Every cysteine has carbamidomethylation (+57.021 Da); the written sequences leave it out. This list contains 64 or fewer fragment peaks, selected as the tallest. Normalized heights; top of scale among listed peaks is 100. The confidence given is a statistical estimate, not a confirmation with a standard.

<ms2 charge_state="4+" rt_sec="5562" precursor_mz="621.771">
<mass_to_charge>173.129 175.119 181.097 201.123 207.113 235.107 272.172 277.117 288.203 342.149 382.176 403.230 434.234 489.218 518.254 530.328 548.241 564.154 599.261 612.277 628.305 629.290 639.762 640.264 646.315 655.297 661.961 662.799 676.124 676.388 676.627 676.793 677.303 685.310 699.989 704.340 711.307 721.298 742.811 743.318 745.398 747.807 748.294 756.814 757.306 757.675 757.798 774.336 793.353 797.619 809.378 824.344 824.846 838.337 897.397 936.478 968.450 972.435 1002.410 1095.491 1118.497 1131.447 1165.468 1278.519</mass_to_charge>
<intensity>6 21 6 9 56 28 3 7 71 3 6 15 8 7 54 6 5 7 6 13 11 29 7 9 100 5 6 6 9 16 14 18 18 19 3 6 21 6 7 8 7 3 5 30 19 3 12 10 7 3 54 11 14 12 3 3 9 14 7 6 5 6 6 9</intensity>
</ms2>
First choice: SFFEKFHGDQECYYQDDLR - near certain, 99%
Modifications: only the fixed ones
Elemental formula: C111H150N28O36S
Calculated monoisotopic mass: 2483.0488 Da
Explained intensity: 59%
Organism: Homo sapiens
Observed mass: 2483.055 Da
Residues the ladder does not order: S1-F2, E4-D9
Fragment assignments: y1 175.12; a2 207.11; b2 235.11; internal FE 277.12; y2 288.20; b3 382.18; y3 403.23; y4 518.25; b10^2+ 612.28; y5-18 628.31; y5-17 629.29; y5 646.32; b11^2+ 676.79; b12-18^2+ 747.81; b12-17^2+ 748.29; b12^2+ 756.81; y6 809.38; y7 972.44; b9 1095.49

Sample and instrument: Source organism: Homo sapiens. Proteins were proteolysed with trypsin. The peptide ions were fragmented by HCD.